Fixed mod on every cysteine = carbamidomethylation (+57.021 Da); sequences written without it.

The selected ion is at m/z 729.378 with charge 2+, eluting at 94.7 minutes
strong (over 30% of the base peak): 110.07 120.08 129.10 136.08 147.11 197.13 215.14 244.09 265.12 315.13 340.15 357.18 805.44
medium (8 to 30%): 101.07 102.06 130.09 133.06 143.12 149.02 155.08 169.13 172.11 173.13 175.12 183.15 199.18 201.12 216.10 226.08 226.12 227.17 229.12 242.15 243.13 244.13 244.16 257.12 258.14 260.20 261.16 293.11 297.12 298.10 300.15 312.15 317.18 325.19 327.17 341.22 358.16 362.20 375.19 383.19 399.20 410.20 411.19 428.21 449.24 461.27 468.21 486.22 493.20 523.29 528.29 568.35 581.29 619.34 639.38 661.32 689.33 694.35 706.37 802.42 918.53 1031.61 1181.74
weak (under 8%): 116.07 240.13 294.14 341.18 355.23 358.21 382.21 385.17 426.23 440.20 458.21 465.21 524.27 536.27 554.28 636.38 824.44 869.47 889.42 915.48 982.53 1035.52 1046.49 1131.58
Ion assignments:
  147.11 y1 +K
  260.20 y2 +I
  293.11 b2 +YE
  1035.52 b9
  129.10 y1-H2O
  130.09 y1-NH3
  805.44 y7-H2O
  265.12 a2
  102.06 E immonium
  136.08 Y immonium
Peptide matches:
1. YEVDKDIATYIK [possible, 60%]

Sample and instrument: Taxon: Schistosoma mansoni. Recorded for this sample: material: male posterior third (back end); time: adult, 45 days after mouse infection; sex: male. Cleavage enzyme: trypsin.